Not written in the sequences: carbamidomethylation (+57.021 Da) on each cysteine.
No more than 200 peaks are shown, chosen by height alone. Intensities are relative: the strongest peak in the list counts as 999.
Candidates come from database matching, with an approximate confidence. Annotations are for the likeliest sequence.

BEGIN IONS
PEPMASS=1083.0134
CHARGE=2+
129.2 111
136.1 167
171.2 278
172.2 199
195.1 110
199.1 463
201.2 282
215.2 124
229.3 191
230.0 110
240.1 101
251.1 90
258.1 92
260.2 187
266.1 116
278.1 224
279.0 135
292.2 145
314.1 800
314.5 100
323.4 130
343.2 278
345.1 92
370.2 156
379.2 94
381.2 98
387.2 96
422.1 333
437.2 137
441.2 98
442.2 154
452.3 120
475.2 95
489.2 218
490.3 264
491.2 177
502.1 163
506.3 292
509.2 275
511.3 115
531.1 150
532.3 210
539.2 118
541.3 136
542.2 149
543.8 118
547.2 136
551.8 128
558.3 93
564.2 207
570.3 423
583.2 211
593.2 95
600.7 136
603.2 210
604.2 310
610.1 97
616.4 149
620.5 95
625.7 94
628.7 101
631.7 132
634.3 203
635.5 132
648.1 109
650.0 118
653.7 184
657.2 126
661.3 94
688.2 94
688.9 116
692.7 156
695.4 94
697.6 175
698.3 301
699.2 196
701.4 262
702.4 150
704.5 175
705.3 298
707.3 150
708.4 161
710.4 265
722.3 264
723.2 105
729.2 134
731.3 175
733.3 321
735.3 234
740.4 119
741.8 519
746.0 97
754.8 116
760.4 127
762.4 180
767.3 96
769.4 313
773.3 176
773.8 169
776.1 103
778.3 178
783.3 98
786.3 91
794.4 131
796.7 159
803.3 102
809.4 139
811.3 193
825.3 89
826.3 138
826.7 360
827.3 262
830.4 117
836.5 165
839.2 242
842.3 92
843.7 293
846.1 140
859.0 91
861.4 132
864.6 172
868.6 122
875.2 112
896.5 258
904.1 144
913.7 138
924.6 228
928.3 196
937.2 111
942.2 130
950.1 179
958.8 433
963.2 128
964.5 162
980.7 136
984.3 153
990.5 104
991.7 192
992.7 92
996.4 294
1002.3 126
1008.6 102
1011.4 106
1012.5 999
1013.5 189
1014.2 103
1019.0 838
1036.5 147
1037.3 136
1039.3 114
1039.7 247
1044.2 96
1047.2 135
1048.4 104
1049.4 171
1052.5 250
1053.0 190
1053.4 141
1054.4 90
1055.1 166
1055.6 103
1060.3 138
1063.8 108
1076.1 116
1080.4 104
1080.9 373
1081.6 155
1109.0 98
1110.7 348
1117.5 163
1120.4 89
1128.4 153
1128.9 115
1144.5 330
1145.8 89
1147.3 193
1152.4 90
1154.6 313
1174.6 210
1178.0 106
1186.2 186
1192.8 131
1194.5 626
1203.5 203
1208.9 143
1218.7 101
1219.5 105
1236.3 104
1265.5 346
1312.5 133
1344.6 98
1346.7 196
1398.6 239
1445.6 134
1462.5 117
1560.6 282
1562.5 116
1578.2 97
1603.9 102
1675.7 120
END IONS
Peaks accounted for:
m/z 314.1: b_3
m/z 1194.5: b_10-NH3
m/z 199.1: b_2
m/z 570.3: y_4
m/z 698.3: y_5
m/z 171.2: a_2
m/z 1346.7: y_10
m/z 260.2: y_2
m/z 704.5: b_6
m/z 136.1: Y immonium
m/z 1117.5: y_8
m/z 826.3: y_6
m/z 541.3: b_5
m/z 1218.7: y_9
Peptide call: VVDINYDQTYQQQM[+15.9949]YLK
Probability correct: 90%
Competing matches: none in contention
Modified residues: oxidation on M14 | Chemical formula: C96H145N23O32S | Mass error: -1.1 ppm | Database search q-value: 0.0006 | Source protein: Glycosyl transferase, family 2 (Tery_2525, Q111U4)

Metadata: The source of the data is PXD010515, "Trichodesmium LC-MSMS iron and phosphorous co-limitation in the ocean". The sample was taken from Trichodesmium erythraeum IMS101. Sample details: strain: IMS101. The digesting enzyme was trypsin. For these measurements the instrument was Orbitrap Fusion. Fragments were measured at unit resolution, so match them within 0.5 m/z.